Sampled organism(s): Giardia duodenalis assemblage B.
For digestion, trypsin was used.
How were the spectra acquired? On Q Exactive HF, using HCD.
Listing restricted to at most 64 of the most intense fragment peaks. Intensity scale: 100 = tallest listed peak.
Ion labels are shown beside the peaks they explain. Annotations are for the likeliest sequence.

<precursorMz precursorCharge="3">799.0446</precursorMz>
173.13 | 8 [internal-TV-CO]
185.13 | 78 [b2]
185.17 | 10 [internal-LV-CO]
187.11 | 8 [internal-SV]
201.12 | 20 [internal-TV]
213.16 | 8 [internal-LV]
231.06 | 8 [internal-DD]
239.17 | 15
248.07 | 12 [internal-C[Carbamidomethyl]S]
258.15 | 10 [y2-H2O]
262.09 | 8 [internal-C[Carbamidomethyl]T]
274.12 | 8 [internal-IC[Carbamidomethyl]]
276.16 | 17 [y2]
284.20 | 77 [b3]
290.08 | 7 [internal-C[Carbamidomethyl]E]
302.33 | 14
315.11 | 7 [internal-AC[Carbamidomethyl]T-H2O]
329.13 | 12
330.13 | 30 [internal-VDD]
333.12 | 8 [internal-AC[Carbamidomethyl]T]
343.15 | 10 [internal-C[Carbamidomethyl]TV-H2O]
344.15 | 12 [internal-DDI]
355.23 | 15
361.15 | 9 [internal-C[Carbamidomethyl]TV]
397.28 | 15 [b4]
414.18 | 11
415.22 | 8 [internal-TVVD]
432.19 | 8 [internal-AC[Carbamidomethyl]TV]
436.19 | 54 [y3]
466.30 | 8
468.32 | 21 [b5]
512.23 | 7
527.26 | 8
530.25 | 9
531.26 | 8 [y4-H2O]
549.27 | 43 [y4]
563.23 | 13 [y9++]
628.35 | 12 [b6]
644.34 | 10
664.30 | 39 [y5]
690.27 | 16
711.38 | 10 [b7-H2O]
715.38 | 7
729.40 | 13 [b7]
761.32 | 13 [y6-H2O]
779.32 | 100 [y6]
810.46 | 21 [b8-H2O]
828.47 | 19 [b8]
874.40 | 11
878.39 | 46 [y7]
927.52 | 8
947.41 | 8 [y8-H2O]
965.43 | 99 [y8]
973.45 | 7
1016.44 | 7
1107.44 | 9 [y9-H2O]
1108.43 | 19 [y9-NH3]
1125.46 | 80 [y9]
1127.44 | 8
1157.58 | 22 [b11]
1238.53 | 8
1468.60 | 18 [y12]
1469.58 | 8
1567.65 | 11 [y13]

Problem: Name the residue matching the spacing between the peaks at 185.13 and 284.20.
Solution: The distance between the peaks is 99.07, which fits the residue mass of valine (V), 99.07.

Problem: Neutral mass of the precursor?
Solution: With 1.00728 as the proton mass, (m/z − 1.00728) × 3 = 2394.112 Da.

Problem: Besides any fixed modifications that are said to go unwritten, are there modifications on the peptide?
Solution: Modified: yes (carbamidomethylation on C6, carbamidomethylation on C13 and carbamidomethylation on C19).

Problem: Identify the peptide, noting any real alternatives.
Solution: ALVIAC[Carbamidomethyl]TVVDDIC[Carbamidomethyl]SVDDLC[Carbamidomethyl]EK, probability 0.99